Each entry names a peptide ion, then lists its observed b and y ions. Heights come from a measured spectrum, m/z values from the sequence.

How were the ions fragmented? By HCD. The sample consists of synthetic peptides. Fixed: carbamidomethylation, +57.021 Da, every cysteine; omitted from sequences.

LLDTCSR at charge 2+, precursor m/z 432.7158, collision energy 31
175.119 6 y1+
227.175 9 b2+
262.151 3 y2+
422.182 5 y3+
523.229 35 y4+
638.256 100 y5+
751.340 30 y6+

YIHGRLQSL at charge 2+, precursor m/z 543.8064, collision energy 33
110.071 16 imm(H)
132.102 8 y1+
219.134 16 y2+
277.155 3 b2+
347.193 1 y3+
405.733 100 y7++
414.214 11 b3+
434.743 4 b7++
462.275 8 y8++
478.259 2 b8++
616.378 2 y5+
673.399 40 y6+
740.420 1 b6+
810.458 51 y7+
868.479 2 b7+
923.542 2 y8+

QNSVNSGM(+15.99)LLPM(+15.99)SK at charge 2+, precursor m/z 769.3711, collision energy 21
147.113 1 y1+
234.145 4 y2+
243.109 8 b2+
330.141 4 b3+
381.180 2 y3+
429.209 5 b4+
478.233 100 y4+
543.252 3 b5+
555.270 2 y10++
591.317 12 y5+
630.284 1 b6+
648.320 1 y12++
704.401 5 y6+
851.437 2 y7+
908.458 7 y8+
947.425 3 b9+
995.490 9 y9+
1060.509 16 b10+
1109.533 17 y10+
1208.601 3 y11+
1295.633 7 y12+

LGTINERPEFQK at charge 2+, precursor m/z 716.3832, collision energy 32
147.113 39 y1+
171.113 29 b2+
272.160 49 b3+
275.171 12 y2+
385.245 2 b4+
422.240 22 y3+
499.287 2 b5+
505.767 7 b9++
524.265 5 y8++
579.301 2 b10++
580.807 12 y9++
628.330 5 b6+
631.330 29 y10++
643.330 5 b11++
648.335 27 y5+
659.841 54 y11++
784.431 29 b7+
804.436 22 y6+
933.479 20 y7+
1010.527 51 b9+
1047.522 100 y8+
1157.595 39 b10+
1160.606 29 y9+
1261.654 12 y10+
1285.654 29 b11+
1318.675 22 y11+

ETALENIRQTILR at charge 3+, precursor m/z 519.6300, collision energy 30
175.119 5 y1+
231.098 1 b2+
393.751 7 y6++
450.293 6 y7++
507.314 41 y8++
571.836 100 y9++
628.378 48 y10++
630.393 1 y5+
663.896 59 y11++
714.420 7 y12++

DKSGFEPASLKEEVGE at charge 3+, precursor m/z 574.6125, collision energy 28
148.060 54 y1+
205.082 100 y2+
244.129 12 b2+
304.150 8 y3+
331.161 4 b3+
332.650 10 b6++
381.177 23 b7++
388.183 3 b4+
416.695 4 b8++
445.727 3 y8++
460.211 4 b9++
529.772 54 y10++
535.251 19 b5+
562.235 3 y5+
645.322 5 b12++
664.294 92 b6+
690.330 26 y6+
709.844 31 b13++
759.378 31 b14++
761.346 1 b7+
787.888 13 b15++
803.415 14 y7+
832.384 14 b8+
890.447 43 y8+
919.416 8 b9+
961.484 10 y9+
1032.500 10 b10+
1058.536 10 y10+
1160.595 1 b11+

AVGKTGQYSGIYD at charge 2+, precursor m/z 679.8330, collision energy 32
134.045 3 y1+
171.113 16 b2+
228.134 1 b3+
297.108 100 y2+
356.229 4 b4+
403.214 1 b8++
457.277 4 b5+
475.241 4 b10++
514.298 3 b6+
642.357 10 b7+
805.420 8 b8+
892.452 25 b9+
949.474 37 b10+
1062.558 29 b11+
1188.553 12 y11+

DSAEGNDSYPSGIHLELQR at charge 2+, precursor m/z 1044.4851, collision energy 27
175.119 10 y1+
203.066 1 b2+
274.103 3 b3+
303.178 6 y2+
403.146 7 b4+
416.262 12 y3+
460.167 1 b5+
545.304 16 y4+
574.210 4 b6+
575.322 9 y10++
656.854 3 y11++
658.388 13 y5+
689.237 9 b7+
700.370 5 y12++
757.884 4 y13++
776.269 8 b8+
795.447 32 y6+
814.905 3 y14++
843.416 17 y15++
907.937 8 y16++
939.333 10 b9+
943.456 5 y17++
965.553 8 y8+
986.972 15 y18++
1052.585 6 y9+
1149.637 100 y10+
1293.523 3 b13+
1312.701 12 y11+
1399.733 15 y12+
1430.582 6 b14+
1514.760 5 y13+
1543.666 4 b15+
1628.803 2 y14+
1672.708 3 b16+
1685.824 4 y15+
1785.793 1 b17+
1913.851 1 b18+

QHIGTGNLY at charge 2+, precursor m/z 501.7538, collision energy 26
182.081 79 y1+
266.125 6 b2+
295.165 20 y2+
354.675 20 b7++
379.209 9 b3+
411.217 11 b8++
436.230 2 b4+
537.278 4 b5+
594.299 7 b6+
708.342 100 b7+
821.426 57 b8+

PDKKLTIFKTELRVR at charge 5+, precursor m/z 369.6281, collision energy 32
157.097 1 b4+++
175.119 24 y1+
213.087 23 b2+
235.142 4 b4++
272.190 53 y4++
274.187 6 y2+
291.684 4 b5++
336.711 24 y5++
341.182 5 b3+
350.214 7 y8+++
387.235 100 y6++
387.908 3 y9+++
398.750 5 b7++
421.591 4 y10+++
430.288 1 y3+
451.283 51 y7++
459.286 3 y11+++
469.277 3 b4+
472.284 2 b8++
501.984 3 y12+++
524.817 57 y8++
543.373 3 y4+
581.359 10 y9++
582.361 4 b5+
631.883 11 y10++
672.415 2 y5+
683.409 3 b6+
688.425 4 y11++
773.463 3 y6+

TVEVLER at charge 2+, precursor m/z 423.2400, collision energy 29
175.119 9 y1+
201.123 22 b2+
304.162 4 y2+
330.166 4 b3+
417.246 10 y3+
516.314 21 y4+
645.357 100 y5+
744.425 4 y6+

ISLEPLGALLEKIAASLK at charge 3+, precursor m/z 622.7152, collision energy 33
147.113 10 y1+
201.123 23 b2+
260.197 4 y2+
314.207 2 b3+
347.229 3 y3+
418.266 3 y4+
489.303 5 y5+
578.869 3 y11++
602.387 4 y6+
607.379 16 y12++
663.921 8 y13++
712.448 100 y14++
730.482 5 y7+
776.969 10 y15++
833.511 6 y16++
859.525 12 y8+
860.516 3 b17++
877.027 13 y17++
972.609 11 y9+
1085.693 10 y10+
1213.751 11 y12+
1423.888 6 y14+

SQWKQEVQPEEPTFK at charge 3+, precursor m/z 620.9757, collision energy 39
147.113 51 y1+
216.098 60 b2+
294.181 42 y2+
395.229 15 y3+
402.177 12 b3+
424.213 10 y7++
492.282 100 y4+
658.331 16 b5+
750.367 15 y6+
787.373 23 b6+
847.420 53 y7+
886.442 6 b7+
1203.589 3 y10+

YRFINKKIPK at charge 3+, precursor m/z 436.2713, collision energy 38
147.113 41 y1+
244.166 100 y2+
320.172 59 b2+
357.250 12 y3+
411.735 5 b6++
467.240 37 b3+
475.782 12 b7++
485.345 7 y4+
532.324 21 b8++
580.324 24 b4+
694.367 30 b5+
727.482 4 y6+
822.462 36 b6+
950.557 12 b7+